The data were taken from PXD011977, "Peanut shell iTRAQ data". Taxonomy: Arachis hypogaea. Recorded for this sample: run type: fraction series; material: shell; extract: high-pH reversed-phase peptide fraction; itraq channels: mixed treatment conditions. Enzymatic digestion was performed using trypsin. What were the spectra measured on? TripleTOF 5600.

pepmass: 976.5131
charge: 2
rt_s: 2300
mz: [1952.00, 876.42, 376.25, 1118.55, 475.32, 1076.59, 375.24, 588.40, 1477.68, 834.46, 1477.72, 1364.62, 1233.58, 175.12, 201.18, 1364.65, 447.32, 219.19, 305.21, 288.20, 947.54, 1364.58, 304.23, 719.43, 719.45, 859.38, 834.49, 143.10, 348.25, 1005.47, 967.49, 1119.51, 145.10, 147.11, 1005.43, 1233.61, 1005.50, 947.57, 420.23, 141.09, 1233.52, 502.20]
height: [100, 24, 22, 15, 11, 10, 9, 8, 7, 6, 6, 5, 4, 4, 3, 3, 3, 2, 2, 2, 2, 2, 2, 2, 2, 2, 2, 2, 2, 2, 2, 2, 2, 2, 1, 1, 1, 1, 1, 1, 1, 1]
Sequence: [+304.2054]-AVLMDLEPGTMDSIR (confidence 65%); else [+304.2054]-AVLMDLEPGTMDSLR (confidence 35%)
Neutral mass: 1951.012 Da
Labelled peaks under the best match: 175.12 -> y1, 288.20 -> y2, 375.24 -> y3, 876.42 -> y8, 1005.47 -> y9, 1118.55 -> y10, 1233.58 -> y11, 1364.62 -> y12, 1477.72 -> y13, 376.25 -> b1, 475.32 -> b2, 588.40 -> b3, 719.43 -> b4, 834.46 -> b5, 947.54 -> b6, 1076.59 -> b7, 859.38 -> y8-NH3, 348.25 -> a1, 447.32 -> a2, 967.49 -> prec-H2O^2, 1952.00 -> prec, 305.21 -> cleaved tag